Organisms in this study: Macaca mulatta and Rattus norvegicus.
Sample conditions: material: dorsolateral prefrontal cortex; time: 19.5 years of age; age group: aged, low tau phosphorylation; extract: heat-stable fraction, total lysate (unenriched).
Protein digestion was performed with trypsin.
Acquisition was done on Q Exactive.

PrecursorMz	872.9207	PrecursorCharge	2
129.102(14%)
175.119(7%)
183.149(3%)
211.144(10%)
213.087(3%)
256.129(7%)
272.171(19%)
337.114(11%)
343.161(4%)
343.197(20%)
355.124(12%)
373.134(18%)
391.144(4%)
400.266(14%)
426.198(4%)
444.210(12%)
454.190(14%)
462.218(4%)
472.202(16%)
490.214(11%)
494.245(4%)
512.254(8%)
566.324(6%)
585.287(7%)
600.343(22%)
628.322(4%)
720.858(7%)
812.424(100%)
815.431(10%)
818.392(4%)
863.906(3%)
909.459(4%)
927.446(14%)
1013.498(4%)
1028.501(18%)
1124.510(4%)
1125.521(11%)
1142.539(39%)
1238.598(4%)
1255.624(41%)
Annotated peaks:
y1+ 175.119
int(DP) 213.087
y2+ 272.171
b4-H2O+ 373.134
b4+ 391.144
y3+ 400.266
int(LNTD) 444.210
a5+ 462.218
b5-H2O+ 472.202
b5+ 490.214
b6-H2O+ 585.287
y5+ 600.343
y11++ 628.322
y7+ 812.424
b8+ 818.392
parent-H2O++ 863.906
y8+ 927.446
y9+ 1028.501
y10-NH3+ 1125.521
y10+ 1142.539
y11-NH3+ 1238.598
y11+ 1255.624
Putative IDs: {"ESSSVLNTDPDAEKPR": "99%"}
Error: -0.4 ppm
Explained intensity: 72%
Precursor neutral mass: 1743.827 Da